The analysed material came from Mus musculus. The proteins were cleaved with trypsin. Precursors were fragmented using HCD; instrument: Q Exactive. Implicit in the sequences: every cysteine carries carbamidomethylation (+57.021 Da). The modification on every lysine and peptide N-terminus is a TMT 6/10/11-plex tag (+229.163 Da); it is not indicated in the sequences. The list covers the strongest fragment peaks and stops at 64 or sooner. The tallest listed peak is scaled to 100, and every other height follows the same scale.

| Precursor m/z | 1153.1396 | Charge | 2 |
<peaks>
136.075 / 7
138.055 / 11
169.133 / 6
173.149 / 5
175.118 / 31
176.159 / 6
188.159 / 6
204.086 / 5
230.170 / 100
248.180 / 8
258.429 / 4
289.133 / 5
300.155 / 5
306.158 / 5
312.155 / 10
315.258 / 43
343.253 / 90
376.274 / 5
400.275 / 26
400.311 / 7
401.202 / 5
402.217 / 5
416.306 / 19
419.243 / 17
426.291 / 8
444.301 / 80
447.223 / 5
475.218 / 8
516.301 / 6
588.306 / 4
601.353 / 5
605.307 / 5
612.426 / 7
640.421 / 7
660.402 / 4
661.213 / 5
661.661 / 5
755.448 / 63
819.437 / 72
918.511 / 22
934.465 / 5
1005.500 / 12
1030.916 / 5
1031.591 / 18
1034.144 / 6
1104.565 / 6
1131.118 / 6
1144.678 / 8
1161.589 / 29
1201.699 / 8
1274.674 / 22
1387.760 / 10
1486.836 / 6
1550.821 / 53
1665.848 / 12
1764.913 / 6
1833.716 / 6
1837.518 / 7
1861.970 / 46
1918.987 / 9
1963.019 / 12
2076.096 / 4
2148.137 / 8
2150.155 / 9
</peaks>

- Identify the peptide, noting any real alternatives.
  LTPVDYLLGVADLTGELMR (0.99)

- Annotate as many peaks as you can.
  136.075 Imm-Y, 175.118 y1, 230.170 intact tag, 289.133 y2-NH3, 300.155 int. ADL, 306.158 y2, 312.155 int. PVD, 315.258 a1, 343.253 b1, 401.202 int. ADLT, 402.217 y3-NH3, 416.306 a2, 419.243 y3, 426.291 b2-H2O, 444.301 b2, 475.218 int. PVDY, 588.306 int. PVDYL, 605.307 y5, 612.426 a4, 640.421 b4, 755.448 b5, 819.437 y7, 918.511 b6, 934.465 y8, 1005.500 y9, 1031.591 b7, 1104.565 y10, 1144.678 b8, 1161.589 y11, 1201.699 b9, 1274.674 y12, 1387.760 y13, 1486.836 b12, 1550.821 y14, 1665.848 y15, 1764.913 y16, 1861.970 y17, 1963.019 y18